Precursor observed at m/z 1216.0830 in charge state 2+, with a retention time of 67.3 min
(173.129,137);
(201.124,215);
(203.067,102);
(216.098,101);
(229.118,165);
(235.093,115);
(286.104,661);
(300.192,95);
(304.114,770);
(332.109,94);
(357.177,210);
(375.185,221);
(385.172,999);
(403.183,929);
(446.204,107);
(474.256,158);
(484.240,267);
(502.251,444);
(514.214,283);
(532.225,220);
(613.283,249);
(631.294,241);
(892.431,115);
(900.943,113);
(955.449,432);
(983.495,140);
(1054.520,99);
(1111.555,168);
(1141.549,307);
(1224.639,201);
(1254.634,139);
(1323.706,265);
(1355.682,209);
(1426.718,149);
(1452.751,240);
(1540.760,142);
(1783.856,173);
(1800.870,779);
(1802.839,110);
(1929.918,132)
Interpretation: SDTVVEPYNATLSVHQLVENTD
Est. probability: 99%
PTMs: none; Molecular formula: C104H163N27O40; Share of listed intensity explained: 83%; Bond coverage: 13 of 21; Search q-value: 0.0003
Fragment ions:
235.093,y2 +TD
955.449,y8
1054.520,y9 +V
1141.549,y10 +S
1254.634,y11 +L
1355.682,y12 +T
1426.718,y13 +A
1540.760,y14 +N
1800.870,y16 +PY
900.943,y16++
1929.918,y17 +E
203.067,b2 +SD
304.114,b3 +T
403.183,b4 +V
502.251,b5 +V
631.294,b6 +E
332.109,y3-NH3
1783.856,y16-NH3
892.431,y16-NH3++
286.104,b3-H2O
385.172,b4-H2O
484.240,b5-H2O
613.283,b6-H2O
375.185,a4
474.256,a5
173.129,int(TV-CO)
201.124,int(TV)
216.098,int(NT)
229.118,int(VE)
300.192,int(TVV)
446.204,int(PYNA)

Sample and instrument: Organisms in this study: Escherichia coli and Homo sapiens. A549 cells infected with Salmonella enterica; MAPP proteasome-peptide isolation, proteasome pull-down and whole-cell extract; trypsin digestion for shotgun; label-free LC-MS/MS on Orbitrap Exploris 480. Note that the peptides were measured with no protease digestion. Instrument = Orbitrap Exploris 480; fragmentation = HCD.